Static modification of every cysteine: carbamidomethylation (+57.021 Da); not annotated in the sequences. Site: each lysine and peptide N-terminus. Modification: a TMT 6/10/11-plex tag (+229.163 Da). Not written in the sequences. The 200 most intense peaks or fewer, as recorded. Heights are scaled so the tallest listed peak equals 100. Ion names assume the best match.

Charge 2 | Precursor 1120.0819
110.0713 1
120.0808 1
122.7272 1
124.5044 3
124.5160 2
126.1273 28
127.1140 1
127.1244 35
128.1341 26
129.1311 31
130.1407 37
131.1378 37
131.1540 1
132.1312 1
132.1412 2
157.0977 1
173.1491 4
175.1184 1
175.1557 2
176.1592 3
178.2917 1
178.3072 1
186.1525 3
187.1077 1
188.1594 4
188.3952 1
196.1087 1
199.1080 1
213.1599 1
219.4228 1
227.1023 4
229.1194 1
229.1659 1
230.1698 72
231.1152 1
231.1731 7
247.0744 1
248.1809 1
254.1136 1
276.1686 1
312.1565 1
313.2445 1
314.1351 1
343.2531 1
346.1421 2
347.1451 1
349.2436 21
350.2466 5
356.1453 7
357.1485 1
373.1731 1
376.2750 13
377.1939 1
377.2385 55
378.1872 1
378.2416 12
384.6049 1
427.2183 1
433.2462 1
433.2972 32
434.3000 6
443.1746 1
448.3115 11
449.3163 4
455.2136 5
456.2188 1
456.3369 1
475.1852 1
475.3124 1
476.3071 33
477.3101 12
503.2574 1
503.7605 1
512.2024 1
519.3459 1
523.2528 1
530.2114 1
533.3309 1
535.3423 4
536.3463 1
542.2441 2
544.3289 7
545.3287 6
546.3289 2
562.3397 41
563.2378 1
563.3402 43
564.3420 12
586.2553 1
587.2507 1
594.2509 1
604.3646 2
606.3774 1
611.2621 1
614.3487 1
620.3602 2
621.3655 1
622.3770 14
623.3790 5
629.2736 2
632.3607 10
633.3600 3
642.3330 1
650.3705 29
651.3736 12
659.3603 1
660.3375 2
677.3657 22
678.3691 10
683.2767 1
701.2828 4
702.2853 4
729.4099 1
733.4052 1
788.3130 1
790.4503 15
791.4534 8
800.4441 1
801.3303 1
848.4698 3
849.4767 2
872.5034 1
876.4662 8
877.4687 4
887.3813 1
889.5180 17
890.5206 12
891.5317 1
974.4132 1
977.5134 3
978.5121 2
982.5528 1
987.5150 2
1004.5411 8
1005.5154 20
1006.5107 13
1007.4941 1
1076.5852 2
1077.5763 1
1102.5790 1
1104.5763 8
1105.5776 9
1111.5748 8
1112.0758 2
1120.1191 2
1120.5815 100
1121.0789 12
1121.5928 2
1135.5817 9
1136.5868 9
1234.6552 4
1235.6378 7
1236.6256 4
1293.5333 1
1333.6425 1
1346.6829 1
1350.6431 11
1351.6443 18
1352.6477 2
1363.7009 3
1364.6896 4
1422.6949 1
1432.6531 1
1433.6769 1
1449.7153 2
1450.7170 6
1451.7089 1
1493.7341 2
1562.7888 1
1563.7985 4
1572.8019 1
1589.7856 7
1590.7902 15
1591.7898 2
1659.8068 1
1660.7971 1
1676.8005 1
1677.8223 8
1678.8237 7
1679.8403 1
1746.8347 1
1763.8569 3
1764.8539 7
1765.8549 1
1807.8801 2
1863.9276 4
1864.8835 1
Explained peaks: 376.2750 y1 | 433.2972 y2 | 562.3397 y3 | 677.3657 y4 | 790.4503 y5 | 889.5180 y6 | 1004.5411 y7 | 1135.5817 y8 | 1234.6552 y9 | 1363.7009 y10 | 1589.7856 y12 | 1763.8569 y14 | 377.2385 b1 | 476.3071 b2 | 563.3402 b3 | 650.3705 b4 | 876.4662 b6 | 1005.5154 b7 | 1104.5763 b8 | 1350.6431 b10 | 1449.7153 b11 | 1562.7888 b12 | 1677.8223 b13 | 544.3289 y3-H2O | 659.3603 y4-H2O | 660.3375 y4-NH3 | 1746.8347 y14-NH3 | 632.3607 b4-H2O | 729.4099 b5-H2O | 1659.8068 b13-H2O | 349.2436 a1 | 448.3115 a2 | 535.3423 a3 | 622.3770 a4 | 848.4698 a6 | 977.5134 a7 | 1076.5852 a8 | 1111.5748 precursor-NH3++ | 187.1077 int. VS | 199.1080 int. PE-CO | 213.1599 int. VI | 227.1023 int. PE | 229.1194 int. EV | 231.1152 int. VM | 247.0744 int. MD | 314.1351 int. SPE | 346.1421 int. VMD | 356.1453 int. PEE | 443.1746 int. SPEE | 455.2136 int. PEEV | 475.1852 int. EVMD | 586.2553 int. PEEVM | 701.2828 int. PEEVMD | 120.0808 imm. F | 230.1698 cleaved tag | 126.1273 reporter ion | 127.1244 reporter ion | 128.1341 reporter ion | 129.1311 reporter ion | 130.1407 reporter ion | 131.1378 reporter ion | 132.1412 reporter ion 13C | 231.1731 cleaved tag 13C | 347.1451 int. VMD 13C | 350.2466 a1 13C | 357.1485 int. PEE 13C | 378.2416 b1 13C | 434.3000 y2 13C | 449.3163 a2 13C | 456.2188 int. PEEV 13C | 477.3101 b2 13C | 536.3463 a3 13C | 564.3420 b3 13C | 623.3790 a4 13C | 633.3600 b4-H2O 13C | 651.3736 b4 13C | 678.3691 y4 13C | 702.2853 int. PEEVMD 13C | 791.4534 y5 13C | 849.4767 a6 13C | 877.4687 b6 13C | 890.5206 y6 13C | 891.5317 y6 13C2 | 978.5121 a7 13C | 1006.5107 b7 13C | 1105.5776 b8 13C | 1112.0758 precursor-NH3++ 13C | 1136.5868 y8 13C | 1660.7971 b13-H2O 13C | 1678.8237 b13 13C | 1679.8403 b13 13C2
Rank 1: FVSSPEEVMDVIDEGK
Match confidence: very strong, 99%
Formula: C93[13C]8H161N19[15N]2O33S | Theoretical neutral mass: 2238.1495 Da | Backbone bonds with an ion: 14 of 15 | Neutral mass: 2238.149 Da

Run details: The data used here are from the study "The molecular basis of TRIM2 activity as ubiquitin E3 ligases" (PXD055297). Species listed for the study: Homo sapiens and Mus musculus. The study identifies ubiquitination substrates of the E3 ligase TRIM2 with ubiquitin-specific proximity labelling and TMT proteomics in transfected HEK293-T cells, maps TMEM106B ubiquitination sites and interactors, and profiles the full proteome of wild type versus TRIM2/TRIM3 double knockout mouse stem cell-derived neurons. Sample conditions: method: TMT isobaric labelling, high pH reversed-phase fractionation, nanoLC-MS/MS DDA; fraction: fraction 10. Proteins were digested with trypsin. The fragments were produced by HCD.